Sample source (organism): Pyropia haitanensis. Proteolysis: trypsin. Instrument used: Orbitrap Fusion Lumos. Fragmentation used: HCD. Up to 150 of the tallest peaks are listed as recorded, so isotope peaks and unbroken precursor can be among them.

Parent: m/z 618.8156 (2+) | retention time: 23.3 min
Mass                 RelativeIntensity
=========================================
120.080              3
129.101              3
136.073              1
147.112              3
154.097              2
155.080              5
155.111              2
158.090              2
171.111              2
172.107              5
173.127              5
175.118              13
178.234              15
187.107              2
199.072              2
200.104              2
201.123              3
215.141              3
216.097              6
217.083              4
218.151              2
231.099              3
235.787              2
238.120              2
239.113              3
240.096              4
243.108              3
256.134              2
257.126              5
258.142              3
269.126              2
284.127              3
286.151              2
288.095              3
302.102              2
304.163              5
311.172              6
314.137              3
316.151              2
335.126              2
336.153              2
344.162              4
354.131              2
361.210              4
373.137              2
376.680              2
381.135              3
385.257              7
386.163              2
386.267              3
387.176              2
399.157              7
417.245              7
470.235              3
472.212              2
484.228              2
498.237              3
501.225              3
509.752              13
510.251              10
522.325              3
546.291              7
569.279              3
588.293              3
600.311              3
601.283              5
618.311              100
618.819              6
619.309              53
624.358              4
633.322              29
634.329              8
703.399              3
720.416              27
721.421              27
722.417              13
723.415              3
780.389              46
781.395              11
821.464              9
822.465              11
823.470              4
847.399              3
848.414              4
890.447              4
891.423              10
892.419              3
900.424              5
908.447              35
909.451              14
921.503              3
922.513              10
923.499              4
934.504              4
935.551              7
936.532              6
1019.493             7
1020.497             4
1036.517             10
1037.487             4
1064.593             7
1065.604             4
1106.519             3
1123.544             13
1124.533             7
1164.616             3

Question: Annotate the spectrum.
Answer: y1 at 175.118; y2 at 304.163; y3 at 417.245; y4 at 546.291; y5 at 633.322; y6 at 780.389; y7 at 908.447; y8 at 1036.517; y9 at 1123.544; b2 at 201.123; y1-NH3 at 158.090; y2-H2O at 286.151; y7-H2O at 890.447; y7-NH3 at 891.423; y8-NH3 at 1019.493; y8-H2O++ at 509.752; y9-NH3 at 1106.519; b3-H2O at 311.172; a2 at 173.127; parent++ at 618.819; int SE-H2O at 199.072; int SQ at 216.097; int SE at 217.083; int QQ at 257.126; F immonium at 120.080; y8-H2O++ isotope at 510.251; y5 isotope at 634.329; y6 isotope at 781.395; y7-NH3 isotope at 892.419; y7 isotope at 909.451; y8-NH3 isotope at 1020.497

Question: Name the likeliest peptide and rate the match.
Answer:
#1 LSQQFSEIER (0.99)

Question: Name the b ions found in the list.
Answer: b2.